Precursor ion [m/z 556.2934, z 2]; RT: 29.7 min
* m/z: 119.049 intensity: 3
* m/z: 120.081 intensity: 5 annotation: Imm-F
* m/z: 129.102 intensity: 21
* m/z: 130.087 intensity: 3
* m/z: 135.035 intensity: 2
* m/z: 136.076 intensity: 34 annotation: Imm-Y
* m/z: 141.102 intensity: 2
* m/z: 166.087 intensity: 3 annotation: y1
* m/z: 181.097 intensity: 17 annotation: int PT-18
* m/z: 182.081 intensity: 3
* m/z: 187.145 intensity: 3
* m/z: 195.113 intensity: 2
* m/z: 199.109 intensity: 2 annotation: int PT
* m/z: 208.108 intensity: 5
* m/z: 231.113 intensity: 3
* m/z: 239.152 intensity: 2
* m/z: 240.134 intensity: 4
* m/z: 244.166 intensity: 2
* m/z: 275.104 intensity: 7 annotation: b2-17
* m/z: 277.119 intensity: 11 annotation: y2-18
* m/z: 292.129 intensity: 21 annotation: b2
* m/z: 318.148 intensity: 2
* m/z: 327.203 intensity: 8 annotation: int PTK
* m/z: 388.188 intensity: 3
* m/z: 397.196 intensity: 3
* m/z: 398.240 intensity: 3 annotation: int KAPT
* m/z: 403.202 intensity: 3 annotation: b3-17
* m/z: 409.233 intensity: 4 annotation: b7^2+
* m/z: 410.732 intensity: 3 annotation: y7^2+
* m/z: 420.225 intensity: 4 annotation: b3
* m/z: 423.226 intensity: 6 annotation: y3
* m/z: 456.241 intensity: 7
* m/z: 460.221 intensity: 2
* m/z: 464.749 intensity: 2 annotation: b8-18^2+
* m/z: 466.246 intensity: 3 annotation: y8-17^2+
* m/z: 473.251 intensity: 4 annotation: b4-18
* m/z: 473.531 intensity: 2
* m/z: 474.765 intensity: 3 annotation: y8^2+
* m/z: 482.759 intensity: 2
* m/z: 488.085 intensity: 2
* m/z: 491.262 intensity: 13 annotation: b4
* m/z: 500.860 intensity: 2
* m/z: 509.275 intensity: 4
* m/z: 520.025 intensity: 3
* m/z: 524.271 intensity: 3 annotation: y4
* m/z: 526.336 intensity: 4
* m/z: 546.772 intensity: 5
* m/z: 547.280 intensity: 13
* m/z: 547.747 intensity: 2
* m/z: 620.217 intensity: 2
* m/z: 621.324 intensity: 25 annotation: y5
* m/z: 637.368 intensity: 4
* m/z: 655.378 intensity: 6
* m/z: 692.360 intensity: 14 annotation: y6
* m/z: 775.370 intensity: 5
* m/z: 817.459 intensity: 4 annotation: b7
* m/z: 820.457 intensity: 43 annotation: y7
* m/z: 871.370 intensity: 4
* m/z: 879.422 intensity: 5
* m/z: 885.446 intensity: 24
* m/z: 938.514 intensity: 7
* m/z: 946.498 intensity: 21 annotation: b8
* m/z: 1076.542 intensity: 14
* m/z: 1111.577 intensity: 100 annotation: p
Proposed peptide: YQKAPTKEF (99%)
Molecular formula: C52H78N12O15
Error: +1.2 ppm
Matched intensity: 67%
Cleavages seen: 8 of 8
Source protein: Syndecan-2 (SDC2, P34741)
Residues the ladder does not order: none

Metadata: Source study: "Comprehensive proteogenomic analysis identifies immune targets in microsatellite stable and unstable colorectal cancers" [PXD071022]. Sampled organism(s): Homo sapiens. Recorded for this sample: material: primary tumor tissue (colon); clinical group: colorectal adenocarcinoma; extract: HLA class I peptides (W6/32 immunoprecipitation). Note that the peptides were measured with no protease digestion. Instrument used: Orbitrap Ascend.